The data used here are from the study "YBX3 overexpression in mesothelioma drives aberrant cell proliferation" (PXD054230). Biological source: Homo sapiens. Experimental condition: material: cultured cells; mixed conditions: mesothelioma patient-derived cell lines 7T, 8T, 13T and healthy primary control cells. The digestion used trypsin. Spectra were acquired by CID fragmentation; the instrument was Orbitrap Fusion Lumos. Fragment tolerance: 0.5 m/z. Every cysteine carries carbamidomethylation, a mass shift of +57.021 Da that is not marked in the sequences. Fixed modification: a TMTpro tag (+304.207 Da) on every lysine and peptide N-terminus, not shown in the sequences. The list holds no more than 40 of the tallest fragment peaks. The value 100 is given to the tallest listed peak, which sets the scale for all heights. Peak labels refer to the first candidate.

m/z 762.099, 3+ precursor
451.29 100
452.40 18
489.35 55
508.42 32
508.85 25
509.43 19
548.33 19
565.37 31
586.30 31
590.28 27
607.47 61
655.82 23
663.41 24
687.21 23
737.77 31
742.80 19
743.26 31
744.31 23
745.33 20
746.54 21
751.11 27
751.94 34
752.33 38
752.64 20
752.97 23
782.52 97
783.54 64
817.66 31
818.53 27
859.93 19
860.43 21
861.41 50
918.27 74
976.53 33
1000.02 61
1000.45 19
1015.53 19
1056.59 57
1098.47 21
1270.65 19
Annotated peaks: [(451.29, "y1"), (782.52, "b5"), (783.54, "b5 iso1"), (607.47, "y3"), (489.35, "b2"), (752.33, "y11++"), (976.53, "b7-H2O"), (508.42, "y7++"), (586.30, "b3"), (817.66, "y5"), (1015.53, "y7"), (452.40, "y1 iso1")]
Interpretation: ALPPVPDDCPTPLGVK
Conf.: very high
Modifications: only the fixed ones
Theoretical neutral mass: 2283.2794 Da
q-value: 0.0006
Observed mass: 2283.275 Da
Stretches of unproven order: A1-L2, P4-V5, P6-C9, P10-T11, P12-L13, G14-V15